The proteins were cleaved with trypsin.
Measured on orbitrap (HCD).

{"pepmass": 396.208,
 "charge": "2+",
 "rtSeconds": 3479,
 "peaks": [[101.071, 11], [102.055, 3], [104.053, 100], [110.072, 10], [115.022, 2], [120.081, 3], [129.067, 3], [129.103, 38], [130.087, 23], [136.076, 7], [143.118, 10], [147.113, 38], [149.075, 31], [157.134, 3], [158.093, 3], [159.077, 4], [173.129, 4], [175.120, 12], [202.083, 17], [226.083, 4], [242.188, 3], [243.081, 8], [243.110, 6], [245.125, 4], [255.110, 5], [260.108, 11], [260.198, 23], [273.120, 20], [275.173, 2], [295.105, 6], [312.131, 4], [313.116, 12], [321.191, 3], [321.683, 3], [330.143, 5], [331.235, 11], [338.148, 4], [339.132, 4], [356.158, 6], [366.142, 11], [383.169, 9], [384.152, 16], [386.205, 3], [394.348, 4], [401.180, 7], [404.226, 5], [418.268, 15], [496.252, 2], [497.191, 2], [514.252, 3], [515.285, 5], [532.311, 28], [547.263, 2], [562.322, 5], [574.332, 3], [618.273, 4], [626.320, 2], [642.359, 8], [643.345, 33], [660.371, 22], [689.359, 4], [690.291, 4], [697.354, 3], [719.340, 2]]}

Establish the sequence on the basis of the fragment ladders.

The precursor, m/z 396.208 with charge state 2+, has neutral mass 790.401 Da.

The y-ion series, read from the C-terminus, with a start of 19.018 (water plus a proton):
y1 147.113: +128.095 = K
y2 260.198: +113.085 = L/I
y3 331.235: +71.037 = A
y4 418.268: +87.033 = S
y5 532.311: +114.043 = N
y6 660.371: +128.060 = Q
Going from the last y ion to the whole peptide (MH+): 131.04 = M

MQNSALK is the matched peptide, and its calculated mass is 790.401 Da. Caveat: nothing in these steps tells L from I.

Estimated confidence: secure
Fragment matches: imm(Q) = 101.071, imm(M) = 104.053, y_1-H2O = 129.103, y_1-NH3 = 130.087, y_1 = 147.113, internal SA = 159.077, internal NS = 202.083, y_2-H2O = 242.188, b_2-NH3 = 243.081, internal QN = 243.110, internal NSA-H2O = 255.110, b_2 = 260.108, y_2 = 260.198, internal NSA = 273.120, internal QNS-H2O = 312.131, y_6-H2O++ = 321.683, internal QNS = 330.143, y_3 = 331.235, internal NSAL = 386.205, internal QNSA = 401.180, y_4 = 418.268, y_5-NH3 = 515.285, y_5 = 532.311, y_6-H2O = 642.359, y_6-NH3 = 643.345, y_6 = 660.371